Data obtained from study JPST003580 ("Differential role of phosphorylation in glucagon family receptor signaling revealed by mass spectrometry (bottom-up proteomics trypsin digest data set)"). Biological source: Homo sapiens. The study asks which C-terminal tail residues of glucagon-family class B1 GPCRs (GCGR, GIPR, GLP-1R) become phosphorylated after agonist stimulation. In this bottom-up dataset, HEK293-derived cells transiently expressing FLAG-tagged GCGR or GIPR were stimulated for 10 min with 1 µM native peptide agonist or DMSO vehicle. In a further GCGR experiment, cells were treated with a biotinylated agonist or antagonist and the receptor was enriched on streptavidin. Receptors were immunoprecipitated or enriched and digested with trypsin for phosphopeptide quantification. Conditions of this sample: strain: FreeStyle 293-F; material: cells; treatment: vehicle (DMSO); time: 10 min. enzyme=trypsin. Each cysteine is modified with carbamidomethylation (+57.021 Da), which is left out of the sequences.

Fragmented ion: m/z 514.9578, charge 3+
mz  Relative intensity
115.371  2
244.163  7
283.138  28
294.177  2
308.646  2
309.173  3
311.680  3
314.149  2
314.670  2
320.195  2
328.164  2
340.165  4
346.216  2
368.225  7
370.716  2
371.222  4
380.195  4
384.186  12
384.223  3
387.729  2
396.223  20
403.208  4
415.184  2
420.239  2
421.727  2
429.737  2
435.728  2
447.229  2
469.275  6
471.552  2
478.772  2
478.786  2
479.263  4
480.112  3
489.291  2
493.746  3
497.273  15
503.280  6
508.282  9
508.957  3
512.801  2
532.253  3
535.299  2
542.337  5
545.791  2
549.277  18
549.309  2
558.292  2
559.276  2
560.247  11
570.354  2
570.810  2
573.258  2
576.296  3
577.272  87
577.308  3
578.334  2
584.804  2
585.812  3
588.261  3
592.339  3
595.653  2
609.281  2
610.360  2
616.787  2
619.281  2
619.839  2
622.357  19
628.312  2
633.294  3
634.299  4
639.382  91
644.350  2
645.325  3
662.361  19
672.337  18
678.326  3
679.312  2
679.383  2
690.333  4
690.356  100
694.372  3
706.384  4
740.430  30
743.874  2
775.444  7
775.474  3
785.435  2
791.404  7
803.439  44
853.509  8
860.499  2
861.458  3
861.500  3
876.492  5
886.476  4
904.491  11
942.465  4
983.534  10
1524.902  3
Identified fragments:
244.163	y2
283.138	int PNA
311.680	y6-NH3^2
320.195	y6^2
370.716	y7^2
384.186	int TPNA
396.223	int PNAI
420.239	a3
508.957	parent-H2O^3
542.337	y5
549.277	a4
558.292	b9^2
560.247	b4-NH3
577.272	b4
584.804	b10-H2O^2
622.357	y6-NH3
639.382	y6
662.361	a5
672.337	b5-H2O
690.356	b5
740.430	y7
775.444	a6
785.435	b6-H2O
803.439	b6
853.509	y8
876.492	a7
886.476	b7-H2O
904.491	b7
983.534	b8-H2O
Suggested sequence: QRYEILTPNAIPK, probability 0.99
Matched intensity: 72% | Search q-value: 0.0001 | Measured neutral mass: 1541.852 Da | Order taken from the database: Q1-E4, A10-I11, P12-K13